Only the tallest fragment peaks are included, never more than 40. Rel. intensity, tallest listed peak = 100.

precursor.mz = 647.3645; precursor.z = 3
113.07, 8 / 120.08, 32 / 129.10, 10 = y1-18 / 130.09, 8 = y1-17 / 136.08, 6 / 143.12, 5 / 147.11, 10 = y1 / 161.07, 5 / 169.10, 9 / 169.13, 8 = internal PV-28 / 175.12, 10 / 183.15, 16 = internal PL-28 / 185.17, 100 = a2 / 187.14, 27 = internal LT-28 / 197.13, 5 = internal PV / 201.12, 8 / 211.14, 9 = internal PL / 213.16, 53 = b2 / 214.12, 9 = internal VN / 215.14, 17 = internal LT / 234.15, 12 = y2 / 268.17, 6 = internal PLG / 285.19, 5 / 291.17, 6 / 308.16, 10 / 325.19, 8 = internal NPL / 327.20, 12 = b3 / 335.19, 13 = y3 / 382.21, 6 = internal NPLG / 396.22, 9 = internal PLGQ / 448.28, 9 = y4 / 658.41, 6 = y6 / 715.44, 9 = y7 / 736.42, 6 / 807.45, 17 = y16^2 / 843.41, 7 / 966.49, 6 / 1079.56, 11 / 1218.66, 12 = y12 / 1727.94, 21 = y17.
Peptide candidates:
1. IVNPLGQPVDGLGPILTSK and a sodium ion in place of a proton (+21.982 Da), position not fixed by the fragments (prob. 0.90)
Species: Bacillus subtilis

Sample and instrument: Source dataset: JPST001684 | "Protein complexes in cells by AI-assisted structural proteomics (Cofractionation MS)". The sample comes from Bacillus subtilis subsp. subtilis str. 168. Experimental condition: strain: 168. Enzyme: trypsin. Measurements were performed with Q Exactive as the instrument.